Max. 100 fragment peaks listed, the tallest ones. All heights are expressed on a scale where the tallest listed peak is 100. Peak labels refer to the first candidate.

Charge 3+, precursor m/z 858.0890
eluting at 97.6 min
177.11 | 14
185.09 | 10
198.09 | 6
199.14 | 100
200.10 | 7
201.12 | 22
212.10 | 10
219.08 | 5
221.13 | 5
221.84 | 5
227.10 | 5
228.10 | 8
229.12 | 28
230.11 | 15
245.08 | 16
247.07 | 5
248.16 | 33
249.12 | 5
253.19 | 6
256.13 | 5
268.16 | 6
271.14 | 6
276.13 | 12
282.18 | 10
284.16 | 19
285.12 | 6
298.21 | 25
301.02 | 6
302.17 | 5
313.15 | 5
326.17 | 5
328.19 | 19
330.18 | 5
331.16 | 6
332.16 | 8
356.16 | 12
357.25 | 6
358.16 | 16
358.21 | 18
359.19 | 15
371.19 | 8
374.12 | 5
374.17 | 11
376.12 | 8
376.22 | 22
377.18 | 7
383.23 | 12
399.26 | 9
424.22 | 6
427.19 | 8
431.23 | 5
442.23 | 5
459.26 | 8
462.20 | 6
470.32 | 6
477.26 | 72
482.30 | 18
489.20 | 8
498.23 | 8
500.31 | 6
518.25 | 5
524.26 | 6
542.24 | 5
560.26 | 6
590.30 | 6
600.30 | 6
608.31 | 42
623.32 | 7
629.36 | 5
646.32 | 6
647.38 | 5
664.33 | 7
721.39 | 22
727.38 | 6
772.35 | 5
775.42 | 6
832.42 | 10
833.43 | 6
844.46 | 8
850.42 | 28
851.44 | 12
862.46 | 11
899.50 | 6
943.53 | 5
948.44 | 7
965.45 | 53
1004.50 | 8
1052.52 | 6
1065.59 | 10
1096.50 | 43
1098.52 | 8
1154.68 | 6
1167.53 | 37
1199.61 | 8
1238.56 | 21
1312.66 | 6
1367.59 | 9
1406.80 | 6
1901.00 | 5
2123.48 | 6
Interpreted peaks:
y2 +TK	248.16
y3 +Q	376.22
y4 +T	477.26
y5 +M	608.31
y6 +L	721.39
y7 +E	850.42
y8 +D	965.45
y9 +M	1096.50
y10 +A	1167.53
y11 +A	1238.56
b2 +VV	199.14
b3 +V	298.21
b4 +T	399.26
b5 +T	500.31
b6 +F	647.38
b8 +QS	862.46
y3-H2O	358.21
y3-NH3	359.19
y4-H2O	459.26
y7-H2O	832.42
b5-H2O	482.30
b6-H2O	629.36
b8-H2O	844.46
b9-H2O	943.53
internal GAA	200.10
internal VT	201.12
internal TQ-H2O	212.10
internal TF-CO	221.13
internal TQ	230.11
internal DE	245.08
internal MD	247.07
internal TF	249.12
internal FQ	276.13
internal VTT-H2O	284.16
internal VTT	302.17
internal TQT-H2O	313.15
internal TQT	331.16
internal DEL	358.16
internal MDE	376.12
internal TFQ	377.18
internal MTQT	462.20
internal MDEL	489.20
Peptide matches:
1) VVVTTFQSVSGTGAAAMDELMTQTK | 99%
PTMs: none | Precursor error: -4.2 ppm | Bonds covered: 16 of 24 | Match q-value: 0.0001 | Stretches of unproven order: Q7-S8, V9-A14, T24-K25

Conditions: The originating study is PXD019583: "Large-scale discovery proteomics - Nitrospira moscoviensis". Sample organism: Nitrospira moscoviensis. Conditions of this sample: run type: fraction series; strain: M-1; genome: NZ_CP011801.1; material: cells; medium: NOB mineral salts medium with nitrite; setting: membrane bioreactor, steady state; extract: soluble protein fraction, high pH reversed-phase fractionated; fraction: high pH fraction 7. The protease here was trypsin. The instrument was Q Exactive.